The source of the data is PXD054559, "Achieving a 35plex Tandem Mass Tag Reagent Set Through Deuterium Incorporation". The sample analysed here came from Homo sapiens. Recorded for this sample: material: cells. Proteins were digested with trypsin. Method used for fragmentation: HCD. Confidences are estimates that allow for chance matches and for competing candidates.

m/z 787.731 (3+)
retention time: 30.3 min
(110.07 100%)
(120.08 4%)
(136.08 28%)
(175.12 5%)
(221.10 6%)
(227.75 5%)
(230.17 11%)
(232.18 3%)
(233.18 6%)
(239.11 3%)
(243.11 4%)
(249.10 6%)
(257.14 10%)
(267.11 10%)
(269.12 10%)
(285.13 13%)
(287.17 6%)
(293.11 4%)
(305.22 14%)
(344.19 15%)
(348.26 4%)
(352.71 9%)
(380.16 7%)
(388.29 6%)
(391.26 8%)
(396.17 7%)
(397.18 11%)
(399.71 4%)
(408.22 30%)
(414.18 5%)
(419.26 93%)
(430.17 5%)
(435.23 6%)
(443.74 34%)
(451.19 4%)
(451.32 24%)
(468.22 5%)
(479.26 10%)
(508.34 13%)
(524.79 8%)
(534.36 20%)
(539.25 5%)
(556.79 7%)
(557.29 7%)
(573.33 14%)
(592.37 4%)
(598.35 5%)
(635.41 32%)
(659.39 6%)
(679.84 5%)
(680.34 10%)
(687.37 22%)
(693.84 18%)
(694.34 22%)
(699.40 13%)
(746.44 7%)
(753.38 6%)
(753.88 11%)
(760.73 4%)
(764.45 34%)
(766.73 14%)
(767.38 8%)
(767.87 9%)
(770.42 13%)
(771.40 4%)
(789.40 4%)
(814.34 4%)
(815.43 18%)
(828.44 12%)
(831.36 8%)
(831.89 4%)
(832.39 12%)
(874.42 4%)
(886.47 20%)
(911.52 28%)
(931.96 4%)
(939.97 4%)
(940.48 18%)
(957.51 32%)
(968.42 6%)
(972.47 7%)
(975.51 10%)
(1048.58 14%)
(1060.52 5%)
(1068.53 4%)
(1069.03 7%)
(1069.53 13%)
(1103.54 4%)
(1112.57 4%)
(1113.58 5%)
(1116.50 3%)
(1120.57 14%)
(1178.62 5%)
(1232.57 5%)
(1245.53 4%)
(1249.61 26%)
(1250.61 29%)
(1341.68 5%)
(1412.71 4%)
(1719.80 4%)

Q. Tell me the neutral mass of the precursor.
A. The value is 2360.171 Da, the product of (m/z − 1.00728) and 3.

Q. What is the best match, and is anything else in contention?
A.
- [TMTpro]-NPGNQAAYEHFETM[Oxidation]K[TMTpro], probability 99%

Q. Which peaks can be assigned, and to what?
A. y1 +K[TMTpro] 451.32, y2 +M[Oxidation] 598.35, y3 +T 699.40, y4 +E 828.44, y5 +F 975.51, y6 +H 1112.57, y6^2 556.79, b1 +[TMTpro]-N 419.26, b3 +PG 573.33, b4 +N 687.37, b5 +Q 815.43, b6 +A 886.47, b7 +A 957.51, b8 +Y 1120.57, b9 +E 1249.61, b10^2 +H 693.84, b11^2 +F 767.38, b12^2 +E 831.89, y2-64 534.36, y3-64 635.41, y4-64 764.45, y5-64 911.52, y5-18^2 479.26, y6-64 1048.58, y6-64^2 524.79, b7-17 940.48, b8-17 1103.54, a1 391.26, int EH-28 239.11, int NQ 243.11, int EH-18 249.10, int HF-28 257.14, int EH 267.11, int PGN 269.12, int HF 285.13, int YE 293.11, int EHF-18 396.17, int PGNQ 397.18, int EHF 414.18, int YEH 430.17, int PGNQA 468.22, int PGNQAA 539.25, imm H 110.07, imm F 120.08, imm Y 136.08, whole tag 305.22, y6^2+i 557.29, b10^2+i 694.34, b11^2+i 767.87, y6+i 1113.58, b9+i 1250.61

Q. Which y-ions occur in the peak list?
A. y1, y2, y3, y4, y5 and y6.

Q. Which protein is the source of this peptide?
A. Vinculin (VCL, P18206), residues 685 to 699.

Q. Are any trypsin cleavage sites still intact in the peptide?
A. Count: 0.

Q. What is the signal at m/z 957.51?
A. The peak at m/z 957.51 is the ion b7, which here means the first 7 residues (NPGNQAA), charge 1+.